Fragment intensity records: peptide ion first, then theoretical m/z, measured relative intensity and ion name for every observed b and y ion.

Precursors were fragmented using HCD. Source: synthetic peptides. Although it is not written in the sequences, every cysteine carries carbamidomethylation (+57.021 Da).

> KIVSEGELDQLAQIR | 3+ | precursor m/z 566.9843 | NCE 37
    175.119 <17> y_1
    242.186 <3> b_2
    288.203 <12> y_2
    341.255 <13> b_3
    416.262 <21> y_3
    428.287 <2> b_4
    487.299 <100> y_4
    557.329 <6> b_5
    600.383 <48> y_5
    614.351 <6> b_6
    728.441 <24> y_6
    743.393 <32> b_7
    843.468 <20> y_7
    856.477 <9> b_8
    956.552 <3> y_8
    971.504 <9> b_9
    1099.563 <7> b_10

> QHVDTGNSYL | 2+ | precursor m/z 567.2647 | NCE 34
    132.102 <62> y_1
    266.125 <40> b_2
    291.138 <1> b_5 2+
    295.165 <66> y_2
    319.648 <3> b_6 2+
    365.193 <51> b_3
    376.670 <14> b_7 2+
    420.186 <8> b_8 2+
    480.220 <15> b_4
    581.268 <20> b_5
    638.289 <44> b_6
    752.332 <63> b_7
    839.364 <100> b_8
    1002.428 <14> b_9

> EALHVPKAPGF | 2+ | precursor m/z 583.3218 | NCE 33
    166.086 <6> y_1
    201.087 <7> b_2
    223.108 <6> y_2
    314.171 <8> b_3
    320.160 <100> y_3
    391.198 <24> y_4
    423.745 <2> b_8 2+
    426.740 <14> y_8 2+
    451.230 <93> b_4
    472.272 <4> b_9 2+
    483.282 <4> y_9 2+
    500.782 <3> b_10 2+
    519.293 <5> y_5
    550.298 <59> b_5
    616.345 <50> y_6
    715.414 <14> y_7
    846.483 <8> b_8
    852.473 <8> y_8

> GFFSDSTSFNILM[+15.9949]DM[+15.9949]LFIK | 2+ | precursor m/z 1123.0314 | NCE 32
    147.113 <73> y_1
    205.097 <77> b_2
    260.197 <69> y_2
    352.166 <75> b_3
    407.265 <94> y_3
    439.198 <32> b_4
    520.349 <33> y_4
    554.225 <22> b_5
    641.257 <20> b_6
    667.385 <54> y_5
    782.412 <68> y_6
    929.447 <68> y_7
    947.452 <12> y_16 2+
    1042.531 <100> y_8
    1155.615 <30> y_9
    1203.532 <9> b_11
    1269.658 <51> y_10
    1416.727 <30> y_11
    1503.759 <23> y_12
    1604.806 <6> y_13

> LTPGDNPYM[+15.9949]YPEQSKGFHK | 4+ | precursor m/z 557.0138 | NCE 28
    147.113 <6> y_1
    215.139 <41> b_2
    284.172 <3> y_2
    407.540 <1> y_10 3+
    456.552 <1> y_11 3+
    480.749 <1> y_8 2+
    488.262 <3> y_4
    529.275 <44> y_9 2+
    543.257 <19> y_13 3+
    581.272 <4> y_14 3+
    598.283 <11> b_6
    610.807 <37> y_10 2+
    670.972 <100> y_17 3+
    684.324 <75> y_11 2+
    695.336 <5> b_7
    703.389 <4> y_6
    704.655 <3> y_18 3+
    765.856 <7> y_12 2+
    814.382 <15> y_13 2+
    831.447 <3> y_7
    871.404 <2> y_14 2+
    928.917 <2> y_15 2+
    957.428 <4> y_16 2+
    960.490 <3> y_8
    1057.542 <15> y_9
    1220.606 <2> y_10